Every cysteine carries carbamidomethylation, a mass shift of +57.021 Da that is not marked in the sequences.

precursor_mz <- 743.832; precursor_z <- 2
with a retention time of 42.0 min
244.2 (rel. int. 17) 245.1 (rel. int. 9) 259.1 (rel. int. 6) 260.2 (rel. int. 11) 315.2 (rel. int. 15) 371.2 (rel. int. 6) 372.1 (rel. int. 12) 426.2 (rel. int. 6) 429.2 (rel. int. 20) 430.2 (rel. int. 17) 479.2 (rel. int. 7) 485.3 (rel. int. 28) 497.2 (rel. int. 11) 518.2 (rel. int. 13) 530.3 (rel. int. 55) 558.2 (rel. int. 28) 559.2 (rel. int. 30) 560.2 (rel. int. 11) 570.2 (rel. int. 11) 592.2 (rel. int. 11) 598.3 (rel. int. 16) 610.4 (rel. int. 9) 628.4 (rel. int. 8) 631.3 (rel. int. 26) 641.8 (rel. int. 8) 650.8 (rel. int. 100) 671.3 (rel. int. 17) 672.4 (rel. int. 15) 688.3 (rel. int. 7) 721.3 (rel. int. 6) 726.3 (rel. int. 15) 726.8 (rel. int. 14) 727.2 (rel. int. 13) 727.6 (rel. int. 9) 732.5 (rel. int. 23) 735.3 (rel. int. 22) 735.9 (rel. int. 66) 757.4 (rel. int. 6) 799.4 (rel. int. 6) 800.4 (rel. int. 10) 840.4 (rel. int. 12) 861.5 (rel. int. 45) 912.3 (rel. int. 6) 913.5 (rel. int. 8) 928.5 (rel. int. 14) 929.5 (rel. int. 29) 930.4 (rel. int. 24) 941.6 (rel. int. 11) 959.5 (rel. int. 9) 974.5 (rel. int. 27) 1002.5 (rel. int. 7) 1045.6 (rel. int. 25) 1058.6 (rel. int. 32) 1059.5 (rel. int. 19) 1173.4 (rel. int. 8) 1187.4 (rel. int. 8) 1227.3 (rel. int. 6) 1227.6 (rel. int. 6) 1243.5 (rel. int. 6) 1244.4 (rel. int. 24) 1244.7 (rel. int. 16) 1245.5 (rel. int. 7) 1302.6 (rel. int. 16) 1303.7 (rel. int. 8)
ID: NADEEEQIENAPK
Confidence: almost certain, 99%
Runners-up: none close
Modified residues: none; Formula: C60H95N17O27; Monoisotopic mass: 1485.6583 Da; Matched intensity: 23%; Cleavages seen: 7 of 12; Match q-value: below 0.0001; Protein match: Glycerophosphocholine acyltransferase 1 (AB1Y20_001003, A0AB34KAQ7); Residues: 265-277; Measured neutral mass: 1485.649 Da; Order not fixed by the main ion series: N1-E5, P12-K13
What each peak is: 244.2 -> y2 +PK | 315.2 -> y3 +A | 429.2 -> y4 +N | 558.2 -> y5 +E | 671.3 -> y6 +I | 928.5 -> y8 +EQ | 559.2 -> b5 | 688.3 -> b6 +E | 929.5 -> b8 +QI | 1058.6 -> b9 +E | 1243.5 -> b11 +NA | 912.3 -> b8-NH3 | 560.2 -> b5+i | 1059.5 -> b9+i

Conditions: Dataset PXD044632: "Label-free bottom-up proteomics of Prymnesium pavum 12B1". Sample organism: Prymnesium parvum. Experimental condition: strain: 12B1; material: lyophilized cell pellet; extract: tryptic peptides (urea/SDS lysate). Proteins were cut into peptides with trypsin. Instrument: Orbitrap Fusion, CID. MS2 resolution: low (0.5 m/z tolerance).